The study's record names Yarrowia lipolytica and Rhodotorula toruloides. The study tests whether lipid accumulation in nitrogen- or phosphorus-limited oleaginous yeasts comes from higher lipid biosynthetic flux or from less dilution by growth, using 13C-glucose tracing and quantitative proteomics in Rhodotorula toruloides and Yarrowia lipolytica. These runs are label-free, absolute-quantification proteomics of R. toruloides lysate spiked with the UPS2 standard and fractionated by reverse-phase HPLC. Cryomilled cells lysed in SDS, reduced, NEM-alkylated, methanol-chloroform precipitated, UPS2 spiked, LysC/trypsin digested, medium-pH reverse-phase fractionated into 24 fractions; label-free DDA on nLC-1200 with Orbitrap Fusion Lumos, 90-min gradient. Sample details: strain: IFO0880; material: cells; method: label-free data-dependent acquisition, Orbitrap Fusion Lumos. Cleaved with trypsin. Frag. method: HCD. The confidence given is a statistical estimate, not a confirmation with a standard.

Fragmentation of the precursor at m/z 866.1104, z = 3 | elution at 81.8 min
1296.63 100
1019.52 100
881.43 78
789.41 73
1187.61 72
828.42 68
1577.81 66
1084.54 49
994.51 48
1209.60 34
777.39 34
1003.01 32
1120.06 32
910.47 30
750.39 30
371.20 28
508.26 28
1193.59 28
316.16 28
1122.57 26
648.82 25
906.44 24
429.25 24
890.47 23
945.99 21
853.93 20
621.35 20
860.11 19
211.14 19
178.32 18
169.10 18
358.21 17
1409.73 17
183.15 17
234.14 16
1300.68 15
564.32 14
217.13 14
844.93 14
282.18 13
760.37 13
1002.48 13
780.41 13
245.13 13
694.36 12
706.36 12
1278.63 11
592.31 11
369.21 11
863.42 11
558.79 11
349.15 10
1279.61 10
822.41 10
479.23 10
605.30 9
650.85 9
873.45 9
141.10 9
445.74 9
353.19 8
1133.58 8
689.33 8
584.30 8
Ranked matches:
- LPFAYNALEPAISSQIMELHHSK (98%)
Chemical formula: C118H182N30O34S
Cleavages seen: 20 of 22
Neutral mass: 2595.309 Da
Order not shown by the fragments: P10-A11, S22-K23
Peak annotations:
1296.63 100 <y(11)>
1019.52 100 <b(9)>
881.43 78 <y(7)>
789.41 73 <y(14)^2+>
1187.61 72 <b(11)>
828.42 68 <y(22)^3+>
1577.81 66 <y(14)>
1084.54 49 <y(19)^2+>
994.51 48 <y(8)>
1209.60 34 <y(10)>
777.39 34 <b(7)>
1003.01 32 <y(18)^2+>
1120.06 32 <y(20)^2+>
910.47 30 <y(16)^2+>
750.39 30 <y(6)>
371.20 28 <y(3)>
508.26 28 <y(4)>
1193.59 28 <y(21)^2+>
316.16 28 <int PFA>
1122.57 26 <y(9)>
648.82 25 <y(11)^2+>
906.44 24 <n/a>
429.25 24 <b(4)>
890.47 23 <b(8)>
945.99 21 <y(17)^2+>
853.93 20 <y(15)^2+>
621.35 20 <y(5)>
860.11 19 <prec-H2O^3+>
211.14 19 <b(2)>
178.32 18 <n/a>
169.10 18 <int PA>
358.21 17 <b(3)>
1409.73 17 <y(12)>
183.15 17 <a(2)>
234.14 16 <y(2)>
1300.68 15 <b(12)>
564.32 14 <a(5)>
217.13 14 <int PF-CO>
844.93 14 <y(15)-H2O^2+>
282.18 13 <int PAI>
760.37 13 <b(7)-NH3>
1002.48 13 <b(9)-NH3>
780.41 13 <y(14)-H2O^2+>
245.13 13 <int PF>
694.36 12 <n/a>
706.36 12 <n/a>
1278.63 11 <y(11)-H2O>
592.31 11 <b(5)>
369.21 11 <int PAIS>
863.42 11 <y(7)-H2O>
558.79 11 <n/a>
349.15 10 <int AYN>
1279.61 10 <y(11)-NH3>
822.41 10 <n/a>
479.23 10 <n/a>
605.30 9 <y(10)^2+>
650.85 9 <n/a>
873.45 9 <b(8)-NH3>
141.10 9 <int PA-CO>
445.74 9 <n/a>
353.19 8 <y(3)-H2O>
1133.58 8 <n/a>
689.33 8 <b(6)-NH3>
584.30 8 <int PAISSQ>